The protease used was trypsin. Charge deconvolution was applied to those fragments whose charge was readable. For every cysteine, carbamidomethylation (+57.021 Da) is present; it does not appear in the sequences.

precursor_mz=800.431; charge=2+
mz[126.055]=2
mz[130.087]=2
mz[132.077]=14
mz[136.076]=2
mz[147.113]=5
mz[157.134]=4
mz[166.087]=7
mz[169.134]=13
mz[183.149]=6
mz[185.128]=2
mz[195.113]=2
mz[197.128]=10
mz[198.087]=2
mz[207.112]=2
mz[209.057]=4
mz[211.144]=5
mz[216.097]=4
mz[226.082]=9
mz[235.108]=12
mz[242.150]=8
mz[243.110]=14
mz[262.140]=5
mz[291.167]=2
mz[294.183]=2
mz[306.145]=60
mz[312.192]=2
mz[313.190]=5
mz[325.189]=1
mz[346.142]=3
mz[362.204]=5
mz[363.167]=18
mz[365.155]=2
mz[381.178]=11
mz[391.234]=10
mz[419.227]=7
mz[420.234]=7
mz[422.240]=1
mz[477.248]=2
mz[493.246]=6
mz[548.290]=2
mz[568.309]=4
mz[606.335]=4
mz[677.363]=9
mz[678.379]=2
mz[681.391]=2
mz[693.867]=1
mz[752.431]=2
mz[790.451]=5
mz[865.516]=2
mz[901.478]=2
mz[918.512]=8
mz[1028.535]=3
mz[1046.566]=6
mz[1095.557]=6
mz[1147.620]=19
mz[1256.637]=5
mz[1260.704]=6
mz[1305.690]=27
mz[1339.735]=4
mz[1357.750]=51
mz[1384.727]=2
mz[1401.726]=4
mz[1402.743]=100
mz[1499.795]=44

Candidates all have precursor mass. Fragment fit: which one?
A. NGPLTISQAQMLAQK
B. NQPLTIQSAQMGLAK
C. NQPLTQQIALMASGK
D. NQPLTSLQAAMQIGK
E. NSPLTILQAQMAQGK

The peptide is NQPLTQQIALMASGK (C). The number of matched b and y ions is 1 for A, 6 for B, 13 for C, 6 for D and 1 for E.

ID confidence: secure
Peak labels:
- 1357.750: y13
- 1147.620: y11
- 243.110: b2
- 677.363: y7
- 226.082: b2-NH3
- 918.512: y9
- 1260.704: y12
- 493.246: y5
- 1046.566: y10
- 313.190: internal QIA
- 790.451: y8
- 362.204: y4
- 147.113: y1
- 568.309: internal PLTQQ
- 216.097: internal ASG
- 1339.735: y13-H2O
- 606.335: y6
- 291.167: y3
- 294.183: internal PLT-H2O
- 312.192: internal PLT
- 681.391: internal PLTQQI
- 901.478: y9-NH3
- 130.087: y1-NH3
- 198.087: internal ASG-H2O